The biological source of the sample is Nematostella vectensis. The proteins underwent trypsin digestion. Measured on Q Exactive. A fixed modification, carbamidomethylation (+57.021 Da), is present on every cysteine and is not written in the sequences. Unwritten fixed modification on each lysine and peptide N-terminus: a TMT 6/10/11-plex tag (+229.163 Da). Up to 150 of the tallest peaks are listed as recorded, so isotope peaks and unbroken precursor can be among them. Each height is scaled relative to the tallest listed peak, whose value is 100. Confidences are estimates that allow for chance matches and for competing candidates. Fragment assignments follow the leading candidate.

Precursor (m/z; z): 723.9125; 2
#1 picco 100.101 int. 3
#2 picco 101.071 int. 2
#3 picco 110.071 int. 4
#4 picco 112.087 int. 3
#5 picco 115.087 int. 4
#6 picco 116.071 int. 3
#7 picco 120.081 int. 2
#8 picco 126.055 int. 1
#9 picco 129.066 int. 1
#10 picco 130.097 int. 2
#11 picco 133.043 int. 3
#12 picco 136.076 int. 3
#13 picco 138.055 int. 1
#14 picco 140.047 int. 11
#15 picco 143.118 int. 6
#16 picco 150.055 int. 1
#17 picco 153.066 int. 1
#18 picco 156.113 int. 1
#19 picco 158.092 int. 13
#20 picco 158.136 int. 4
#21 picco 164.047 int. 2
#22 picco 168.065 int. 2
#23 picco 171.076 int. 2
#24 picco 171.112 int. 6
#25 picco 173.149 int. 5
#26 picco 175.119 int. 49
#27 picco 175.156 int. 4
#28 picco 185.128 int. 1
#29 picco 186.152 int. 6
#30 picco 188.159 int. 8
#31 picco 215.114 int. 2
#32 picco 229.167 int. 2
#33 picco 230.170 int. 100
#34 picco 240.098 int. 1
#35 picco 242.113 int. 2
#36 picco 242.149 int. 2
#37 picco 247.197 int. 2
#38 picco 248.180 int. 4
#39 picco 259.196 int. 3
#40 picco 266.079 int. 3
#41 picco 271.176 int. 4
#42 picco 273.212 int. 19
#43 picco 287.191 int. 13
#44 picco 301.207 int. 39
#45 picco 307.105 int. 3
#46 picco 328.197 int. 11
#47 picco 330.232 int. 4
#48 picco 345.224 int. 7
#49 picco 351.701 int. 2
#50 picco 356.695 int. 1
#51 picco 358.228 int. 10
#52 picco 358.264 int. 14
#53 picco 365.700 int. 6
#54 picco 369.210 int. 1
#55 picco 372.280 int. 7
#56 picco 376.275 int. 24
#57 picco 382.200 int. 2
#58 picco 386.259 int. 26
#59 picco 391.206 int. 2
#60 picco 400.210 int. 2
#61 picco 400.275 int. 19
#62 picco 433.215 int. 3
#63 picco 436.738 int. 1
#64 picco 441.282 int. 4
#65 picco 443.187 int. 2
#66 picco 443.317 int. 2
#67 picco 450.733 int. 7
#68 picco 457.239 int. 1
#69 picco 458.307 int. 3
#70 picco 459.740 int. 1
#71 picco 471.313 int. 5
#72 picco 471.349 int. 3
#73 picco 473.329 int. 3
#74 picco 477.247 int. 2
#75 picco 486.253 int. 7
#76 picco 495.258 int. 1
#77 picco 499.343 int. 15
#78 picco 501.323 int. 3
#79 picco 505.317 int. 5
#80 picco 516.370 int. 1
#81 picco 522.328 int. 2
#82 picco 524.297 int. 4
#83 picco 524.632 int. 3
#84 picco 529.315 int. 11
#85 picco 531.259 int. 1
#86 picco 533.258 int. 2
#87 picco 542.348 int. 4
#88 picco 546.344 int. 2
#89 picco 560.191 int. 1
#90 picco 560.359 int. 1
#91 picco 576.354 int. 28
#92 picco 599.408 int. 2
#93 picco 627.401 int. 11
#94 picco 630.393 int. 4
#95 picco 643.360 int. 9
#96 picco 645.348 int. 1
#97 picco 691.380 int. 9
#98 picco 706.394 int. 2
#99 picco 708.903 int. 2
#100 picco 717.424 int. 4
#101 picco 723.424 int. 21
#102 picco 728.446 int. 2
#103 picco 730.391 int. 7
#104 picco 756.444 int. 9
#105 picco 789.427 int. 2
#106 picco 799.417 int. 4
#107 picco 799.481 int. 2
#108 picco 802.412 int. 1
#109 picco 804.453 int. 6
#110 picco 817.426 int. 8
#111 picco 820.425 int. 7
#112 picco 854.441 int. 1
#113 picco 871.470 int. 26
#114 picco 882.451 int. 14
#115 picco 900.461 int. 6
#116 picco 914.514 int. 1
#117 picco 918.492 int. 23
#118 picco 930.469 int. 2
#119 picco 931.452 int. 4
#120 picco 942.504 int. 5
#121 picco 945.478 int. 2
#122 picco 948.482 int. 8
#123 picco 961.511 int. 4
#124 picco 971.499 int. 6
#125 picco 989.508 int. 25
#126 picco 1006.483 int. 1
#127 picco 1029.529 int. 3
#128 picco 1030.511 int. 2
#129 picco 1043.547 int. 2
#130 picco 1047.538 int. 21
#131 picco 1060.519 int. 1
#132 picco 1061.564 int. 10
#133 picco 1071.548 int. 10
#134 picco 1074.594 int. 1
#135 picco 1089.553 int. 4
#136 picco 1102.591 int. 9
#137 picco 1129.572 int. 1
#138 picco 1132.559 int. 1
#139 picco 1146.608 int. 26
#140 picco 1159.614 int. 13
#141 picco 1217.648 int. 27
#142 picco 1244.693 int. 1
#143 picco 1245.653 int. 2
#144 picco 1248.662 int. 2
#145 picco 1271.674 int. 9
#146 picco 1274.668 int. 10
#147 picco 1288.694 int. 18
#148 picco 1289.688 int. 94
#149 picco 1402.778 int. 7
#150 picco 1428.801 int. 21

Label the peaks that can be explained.
376.28 → y_1
505.32 → y_2
576.35 → y_3
691.38 → y_4
820.43 → y_5
948.48 → y_6
1061.56 → y_7
287.19 → b_1
386.26 → b_2
499.34 → b_3
627.40 → b_4
756.44 → b_5
871.47 → b_6
942.50 → b_7
1071.55 → b_8
802.41 → y_5-H2O
930.47 → y_6-H2O
931.45 → y_6-NH3
1043.55 → y_7-H2O
854.44 → b_6-NH3
259.20 → a_1
358.26 → a_2
471.35 → a_3
599.41 → a_4
728.45 → a_5
914.51 → a_7
101.07 → Imm-Q
230.17 → intact tag

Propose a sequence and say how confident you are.
GVLQEDAEK (prob. 99%)

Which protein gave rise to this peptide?
Rabaptin coiled-coil domain-containing protein (NEMVEDRAFT_v1g94796, A7RVB8), residues 242 to 250.

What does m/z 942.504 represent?
The peak at m/z 942.504 is assigned to b_7, which represents the first 7 residues (GVLQEDA), charge 1+.

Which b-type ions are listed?
b1, b2, b3, b4, b5, b6, b7 and b8.